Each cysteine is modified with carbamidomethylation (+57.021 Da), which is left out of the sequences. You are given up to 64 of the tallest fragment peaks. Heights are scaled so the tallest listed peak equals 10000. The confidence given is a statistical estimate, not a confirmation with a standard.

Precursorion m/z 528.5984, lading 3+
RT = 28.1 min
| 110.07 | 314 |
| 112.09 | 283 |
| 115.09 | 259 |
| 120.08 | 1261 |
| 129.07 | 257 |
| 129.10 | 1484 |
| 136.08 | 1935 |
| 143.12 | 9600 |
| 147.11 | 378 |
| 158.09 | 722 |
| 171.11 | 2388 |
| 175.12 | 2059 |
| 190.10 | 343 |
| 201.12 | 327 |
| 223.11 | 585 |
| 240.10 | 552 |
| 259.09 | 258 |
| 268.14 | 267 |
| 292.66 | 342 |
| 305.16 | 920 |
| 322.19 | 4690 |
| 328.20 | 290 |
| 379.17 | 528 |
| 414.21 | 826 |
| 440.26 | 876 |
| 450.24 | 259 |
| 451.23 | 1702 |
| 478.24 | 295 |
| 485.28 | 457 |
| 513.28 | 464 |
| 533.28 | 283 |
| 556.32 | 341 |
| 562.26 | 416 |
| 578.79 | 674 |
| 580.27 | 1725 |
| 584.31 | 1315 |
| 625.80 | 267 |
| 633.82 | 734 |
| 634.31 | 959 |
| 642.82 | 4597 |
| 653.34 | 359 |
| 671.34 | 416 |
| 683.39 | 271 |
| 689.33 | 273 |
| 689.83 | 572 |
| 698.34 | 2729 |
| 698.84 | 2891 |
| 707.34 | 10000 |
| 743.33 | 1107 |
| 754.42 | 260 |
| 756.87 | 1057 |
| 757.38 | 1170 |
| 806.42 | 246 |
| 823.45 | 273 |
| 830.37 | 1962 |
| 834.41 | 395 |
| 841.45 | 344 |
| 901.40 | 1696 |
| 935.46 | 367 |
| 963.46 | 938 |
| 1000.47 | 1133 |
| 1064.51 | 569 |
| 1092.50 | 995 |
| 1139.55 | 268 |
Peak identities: 175.12 [y1 +R], 322.19 [y2 +F], 451.23 [y3 +E], 580.27 [y4 +E], 743.33 [y5 +Y], 830.37 [y6 +S], 901.40 [y7 +A], 1000.47 [y8 +V], 578.79 [y9^2+ +R], 642.82 [y10^2+ +Q], 707.34 [y11^2+ +E], 756.87 [y12^2+ +V], 171.11 [b2 +AV], 584.31 [b5 +EQR], 292.66 [b5^2+], 683.39 [b6 +V], 754.42 [b7 +A], 841.45 [b8 +S], 158.09 [y1-NH3], 305.16 [y2-NH3], 562.26 [y4-H2O], 1139.55 [y9-NH3], 633.82 [y10-H2O^2+], 634.31 [y10-NH3^2+], 698.34 [y11-H2O^2+], 823.45 [b8-H2O], 143.12 [a2], 556.32 [a5], 259.09 [int. EE], 414.21 [int. EQR], 513.28 [int. VEQR], 112.09 [imm. R-NH3], 120.08 [imm. F], 136.08 [imm. Y], 698.84 [y11-H2O^2+ isotope], 757.38 [y12^2+ isotope]
Top hit: AVEQRVASYEEFR (prob. 99%)
Precursor error: -0.4 ppm
Matched intensity: 83%
Backbone bonds with an ion: 12 of 12
Neutral mass: 1582.773 Da
Order not shown by the fragments: none

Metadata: Experimental condition: run type: standard. Fragmentation was carried out by HCD. These are synthetic peptides, not a digest.